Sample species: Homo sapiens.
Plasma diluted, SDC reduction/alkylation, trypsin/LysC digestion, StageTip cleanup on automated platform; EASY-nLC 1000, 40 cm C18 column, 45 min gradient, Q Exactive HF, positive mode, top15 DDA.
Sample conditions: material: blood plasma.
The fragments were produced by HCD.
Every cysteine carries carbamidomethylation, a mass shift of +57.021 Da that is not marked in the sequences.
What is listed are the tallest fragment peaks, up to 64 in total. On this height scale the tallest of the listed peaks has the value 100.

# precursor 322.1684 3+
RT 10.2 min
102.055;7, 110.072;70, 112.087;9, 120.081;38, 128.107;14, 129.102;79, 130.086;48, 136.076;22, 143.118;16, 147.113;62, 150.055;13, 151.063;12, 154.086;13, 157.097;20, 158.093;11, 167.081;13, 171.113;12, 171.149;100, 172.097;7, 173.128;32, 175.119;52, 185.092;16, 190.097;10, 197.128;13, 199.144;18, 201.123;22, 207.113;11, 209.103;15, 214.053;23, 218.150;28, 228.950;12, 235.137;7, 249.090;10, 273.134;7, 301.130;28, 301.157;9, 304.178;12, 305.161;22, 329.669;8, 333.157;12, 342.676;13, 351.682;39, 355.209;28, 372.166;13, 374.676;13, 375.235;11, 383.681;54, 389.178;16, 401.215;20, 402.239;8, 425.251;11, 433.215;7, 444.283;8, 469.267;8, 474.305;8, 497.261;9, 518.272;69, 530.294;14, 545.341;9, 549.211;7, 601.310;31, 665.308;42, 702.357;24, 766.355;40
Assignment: VVTM[+15.9949]YHAK (confidence 99%)
Modifications: oxidation on M4; Precursor mass error: -1.5 ppm; Matched intensity: 64%; Protein: Complement C3 (C3, P01024); Position in protein: 1344-1351; Species: Homo sapiens; Neutral mass: 963.483 Da
Assignments: y1 = 147.113, y2 = 218.150, y3 = 355.209, y4 = 518.272, y5 = 665.308, y5 2+ = 333.157, y6 = 766.355, y6 2+ = 383.681, y7 2+ = 433.215, b2 = 199.144, y1-H2O = 129.102, y1-NH3 = 130.086, y2-NH3 = 201.123, y5-CH4SO = 601.310, y5-CH4SO 2+ = 301.157, y6-CH4SO = 702.357, y6-CH4SO 2+ = 351.682, y6-H2O 2+ = 374.676, y7-CH4SO 2+ = 401.215, a2 = 171.149, internal-HA = 209.103, internal-TM[+15.9949] = 249.090, internal-YH-CO = 273.134, internal-YH = 301.130, internal-YHA = 372.166, internal-TM[+15.9949]YH = 549.211, H immonium = 110.072, Y immonium = 136.076